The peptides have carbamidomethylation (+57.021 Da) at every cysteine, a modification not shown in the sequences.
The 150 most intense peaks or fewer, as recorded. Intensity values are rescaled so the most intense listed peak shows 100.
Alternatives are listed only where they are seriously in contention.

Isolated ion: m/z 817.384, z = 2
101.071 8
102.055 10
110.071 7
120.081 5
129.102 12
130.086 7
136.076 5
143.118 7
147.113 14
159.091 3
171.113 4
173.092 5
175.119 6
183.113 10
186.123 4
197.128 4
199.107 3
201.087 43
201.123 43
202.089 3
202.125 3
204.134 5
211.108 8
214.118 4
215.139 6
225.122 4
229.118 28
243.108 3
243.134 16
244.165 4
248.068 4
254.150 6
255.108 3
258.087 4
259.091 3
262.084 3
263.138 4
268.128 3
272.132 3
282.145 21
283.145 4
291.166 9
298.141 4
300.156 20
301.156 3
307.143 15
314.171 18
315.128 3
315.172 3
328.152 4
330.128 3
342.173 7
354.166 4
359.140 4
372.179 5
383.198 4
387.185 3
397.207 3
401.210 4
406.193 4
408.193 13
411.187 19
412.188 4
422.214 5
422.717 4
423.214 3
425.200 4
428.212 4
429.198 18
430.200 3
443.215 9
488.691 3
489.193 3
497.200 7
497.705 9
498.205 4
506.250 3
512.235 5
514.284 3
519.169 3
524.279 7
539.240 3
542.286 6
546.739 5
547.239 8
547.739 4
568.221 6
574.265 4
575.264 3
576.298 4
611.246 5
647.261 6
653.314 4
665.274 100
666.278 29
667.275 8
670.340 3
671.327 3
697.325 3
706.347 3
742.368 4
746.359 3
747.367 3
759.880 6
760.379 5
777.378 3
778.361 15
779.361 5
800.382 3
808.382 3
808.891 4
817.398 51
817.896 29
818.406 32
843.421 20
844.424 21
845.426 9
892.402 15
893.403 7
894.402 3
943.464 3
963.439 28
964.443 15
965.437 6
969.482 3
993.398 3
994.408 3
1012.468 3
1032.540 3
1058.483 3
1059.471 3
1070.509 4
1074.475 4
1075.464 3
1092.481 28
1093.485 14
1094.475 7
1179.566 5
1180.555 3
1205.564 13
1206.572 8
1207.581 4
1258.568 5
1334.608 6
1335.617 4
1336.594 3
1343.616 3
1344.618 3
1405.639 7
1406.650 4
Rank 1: EVAELEANLPCTCK (confidence 0.99)
Matched intensity: 60% | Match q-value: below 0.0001 | Observed mass: 1632.753 Da | Residues the ladder does not order: E1-V2
Identified fragments:
102.055 a1
129.102 y1-18
130.086 y1-17
143.118 internal-VA-28
147.113 y1
171.113 internal-VA
173.092 internal-AE-28
201.087 internal-AE
201.123 a2
202.089 internal-AE M+1
202.125 a2 M+1
211.108 b2-18
215.139 internal-EL-28
225.122 internal-EL-18
229.118 b2
243.134 internal-EL
262.084 internal-CT
282.145 b3-18
300.156 b3
301.156 b3 M+1
307.143 y2
314.171 internal-AEL
315.128 internal-EAN
315.172 internal-AEL M+1
354.166 internal-ELE-18
359.140 internal-PCT
372.179 internal-ELE
408.193 y3
411.187 b4-18
412.188 b4-18 M+1
428.212 internal-LEAN
429.198 b4
430.200 b4 M+1
443.215 internal-AELE
514.284 a5
519.169 internal-PCTC
542.286 b5
546.739 y9(2+)
568.221 y4
647.261 y5-18
653.314 b6-18
665.274 y5
666.278 y5 M+1
667.275 y5 M+2
671.327 b6
742.368 b7
778.361 y6
779.361 y6 M+1
808.382 parent-18(2+)
892.402 y7
893.403 y7 M+1
894.402 y7 M+2
963.439 y8
964.443 y8 M+1
969.482 b9
1074.475 y9-18
1075.464 y9-17
1092.481 y9
1093.485 y9 M+1
1205.564 y10
1206.572 y10 M+1
1207.581 y10 M+2
1334.608 y11
1335.617 y11 M+1
1405.639 y12
1406.650 y12 M+1

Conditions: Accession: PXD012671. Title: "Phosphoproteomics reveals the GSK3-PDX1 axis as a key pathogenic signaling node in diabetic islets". The study's record names Homo sapiens and Mus musculus. Digestion protease: trypsin. Acquisition details: instrument Q Exactive, fragmentation HCD.